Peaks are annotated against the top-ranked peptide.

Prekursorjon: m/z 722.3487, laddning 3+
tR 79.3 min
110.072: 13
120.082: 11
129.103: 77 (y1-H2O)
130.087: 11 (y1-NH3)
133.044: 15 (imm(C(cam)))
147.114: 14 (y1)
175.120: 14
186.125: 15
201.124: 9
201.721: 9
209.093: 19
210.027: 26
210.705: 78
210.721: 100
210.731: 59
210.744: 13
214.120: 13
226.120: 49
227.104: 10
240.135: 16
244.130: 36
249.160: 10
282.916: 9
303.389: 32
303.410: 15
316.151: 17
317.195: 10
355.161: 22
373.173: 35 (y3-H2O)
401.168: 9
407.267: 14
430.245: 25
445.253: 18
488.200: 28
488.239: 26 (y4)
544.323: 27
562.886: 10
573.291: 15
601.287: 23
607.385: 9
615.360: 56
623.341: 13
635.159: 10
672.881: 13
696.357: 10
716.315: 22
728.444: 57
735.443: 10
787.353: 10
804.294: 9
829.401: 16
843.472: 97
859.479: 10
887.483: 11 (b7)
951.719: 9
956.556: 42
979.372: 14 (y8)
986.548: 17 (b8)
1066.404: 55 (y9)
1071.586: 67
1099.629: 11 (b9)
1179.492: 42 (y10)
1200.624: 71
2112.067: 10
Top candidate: RKETVC(+57.02)IVLSDDTC(+57.02)PDEK - 85%
Modifications: carbamidomethylation on C6 and carbamidomethylation on C14
Formula: C88H149N25O34S2
Calculated monoisotopic mass: 2164.0140 Da
Mass error: +4.7 ppm
Measured neutral mass: 2164.024 Da
Stretches of unproven order: R1-I7, D11-C14, P15-E17

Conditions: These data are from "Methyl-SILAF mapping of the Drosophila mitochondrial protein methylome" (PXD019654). Taxonomy: Drosophila melanogaster. The proteins were cleaved with trypsin. The fragments were produced by HCD.